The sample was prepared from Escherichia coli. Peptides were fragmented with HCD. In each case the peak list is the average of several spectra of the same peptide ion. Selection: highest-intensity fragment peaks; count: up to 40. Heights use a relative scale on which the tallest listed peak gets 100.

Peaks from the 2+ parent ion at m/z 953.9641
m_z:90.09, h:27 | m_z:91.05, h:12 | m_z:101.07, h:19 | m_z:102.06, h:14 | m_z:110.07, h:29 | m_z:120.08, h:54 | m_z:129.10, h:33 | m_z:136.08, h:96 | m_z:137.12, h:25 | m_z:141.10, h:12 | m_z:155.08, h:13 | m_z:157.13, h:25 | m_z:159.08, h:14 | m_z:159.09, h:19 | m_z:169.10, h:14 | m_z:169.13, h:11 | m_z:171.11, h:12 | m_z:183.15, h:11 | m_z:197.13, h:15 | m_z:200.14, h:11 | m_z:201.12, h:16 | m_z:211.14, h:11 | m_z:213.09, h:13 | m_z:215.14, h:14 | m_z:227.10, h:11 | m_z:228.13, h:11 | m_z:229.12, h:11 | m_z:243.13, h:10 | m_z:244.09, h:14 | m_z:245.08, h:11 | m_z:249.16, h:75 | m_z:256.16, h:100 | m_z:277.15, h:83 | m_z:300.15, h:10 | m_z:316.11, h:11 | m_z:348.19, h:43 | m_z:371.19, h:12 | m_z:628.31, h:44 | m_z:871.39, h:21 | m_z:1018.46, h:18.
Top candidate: YLAIADELFGADWADAR[Label:13C(6)15N(4)] 90%
Formula: C81[13C]6H125N17[15N]4O27 | Share of listed intensity explained: 65% | Protein match: Deoxyribose-phosphate aldolase (deoC, P0A6L0) | Position in protein: 215-231 | Organism: Escherichia coli | Order taken from the database: Y1-L2, I4-L8, G10-D12, W13-A14, A16-R17
Matched peaks: y2 +AR[Label:13C(6)15N(4)] at 256.16 | y3 +D at 371.19 | y5 +WA at 628.31 | y8 +GAD at 871.39 | y9 +F at 1018.46 | b2 +YL at 277.15 | b3 +A at 348.19 | a2 at 249.16 | EL-28 internal at 215.14 | EL internal at 243.13 | GAD internal at 244.09 | DE internal at 245.08 | IAD internal at 300.15 | ADE internal at 316.11 | immonium E at 102.06 | immonium F at 120.08 | immonium Y at 136.08 | immonium W at 159.09